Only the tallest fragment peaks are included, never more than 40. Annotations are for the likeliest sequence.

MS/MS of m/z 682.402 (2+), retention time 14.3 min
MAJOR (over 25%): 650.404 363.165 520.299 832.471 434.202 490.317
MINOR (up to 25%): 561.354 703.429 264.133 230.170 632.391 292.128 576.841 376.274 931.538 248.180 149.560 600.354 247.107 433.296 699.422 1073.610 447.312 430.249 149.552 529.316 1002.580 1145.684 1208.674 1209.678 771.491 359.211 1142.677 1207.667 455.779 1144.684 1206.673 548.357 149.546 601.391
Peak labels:
376.274 → y1
447.312 → y2
359.211 → b1
430.249 → b2
529.316 → b3
600.354 → b4
699.422 → b5
771.491 → y6-CH4SO
650.404 → prec-CH4SO^2
230.170 → intact tag
Sequence: (tmt)-EAVAVAM(ox)AK(tmt)
Confidence: 90%
Runners-up: none close
Mods: a TMT 6/10/11-plex tag on the N-terminus, oxidation on M7 and a TMT 6/10/11-plex tag on K9
Molecular formula: C54[13C]8H108N12[15N]2O17S
Bonds covered: 7 of 8
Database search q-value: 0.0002
Organism: Chaetomium thermophilum
Observed mass: 1362.789 Da
Order not fixed by the main ion series: A6-M7

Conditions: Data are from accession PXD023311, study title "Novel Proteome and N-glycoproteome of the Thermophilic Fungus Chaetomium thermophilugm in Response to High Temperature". The origin of the sample is Thermochaetoides thermophila. The sample: strain: CGMCC 3.17990; material: mycelium; medium: CCM medium; time: 3 days growth; temperature: 30, 50 and 55 °C mixed in one TMT set; fraction: 9. The digesting enzyme was trypsin. MS2 spectra: HCD, acquired on Q Exactive Plus.